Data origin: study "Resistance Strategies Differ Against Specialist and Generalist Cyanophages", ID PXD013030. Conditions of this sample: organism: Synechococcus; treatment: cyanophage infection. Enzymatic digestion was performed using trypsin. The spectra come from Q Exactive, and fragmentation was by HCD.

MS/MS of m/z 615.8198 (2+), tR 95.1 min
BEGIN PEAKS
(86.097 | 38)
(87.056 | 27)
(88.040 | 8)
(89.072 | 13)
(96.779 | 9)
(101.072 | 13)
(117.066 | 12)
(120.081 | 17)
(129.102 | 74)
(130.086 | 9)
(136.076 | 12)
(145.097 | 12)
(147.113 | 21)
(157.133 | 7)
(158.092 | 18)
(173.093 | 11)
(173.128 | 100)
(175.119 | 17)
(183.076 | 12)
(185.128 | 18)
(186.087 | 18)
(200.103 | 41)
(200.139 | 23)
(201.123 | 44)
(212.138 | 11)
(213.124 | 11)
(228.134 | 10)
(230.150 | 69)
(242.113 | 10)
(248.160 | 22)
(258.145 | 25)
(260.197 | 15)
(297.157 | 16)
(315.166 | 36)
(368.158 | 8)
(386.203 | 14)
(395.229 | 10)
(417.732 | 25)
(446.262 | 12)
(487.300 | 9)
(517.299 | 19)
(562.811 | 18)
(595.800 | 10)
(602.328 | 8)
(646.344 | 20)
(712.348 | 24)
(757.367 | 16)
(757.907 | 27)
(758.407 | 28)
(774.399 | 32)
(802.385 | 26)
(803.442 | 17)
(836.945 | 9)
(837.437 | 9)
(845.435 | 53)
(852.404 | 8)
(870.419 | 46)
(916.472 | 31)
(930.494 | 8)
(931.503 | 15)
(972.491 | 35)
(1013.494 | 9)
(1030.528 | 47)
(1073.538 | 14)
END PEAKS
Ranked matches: {"SLNAAQEAGELK": 0.99}
Chemical formula: C51H87N15O20; Bond coverage: 9 of 11
Marked peaks:
a2: 173.128
y1-18: 129.102
y8: 845.435
b2: 201.123
imm(L/I): 86.097
b3: 315.166
y7: 774.399
y9: 916.472
imm(N): 87.056
y1: 147.113
y6: 646.344
y5: 517.299
y7-17: 757.367
b3-18: 297.157
y2: 260.197
b4: 386.203
imm(Q): 101.072
y4: 446.262
y1-17: 130.086
y10-17: 1013.494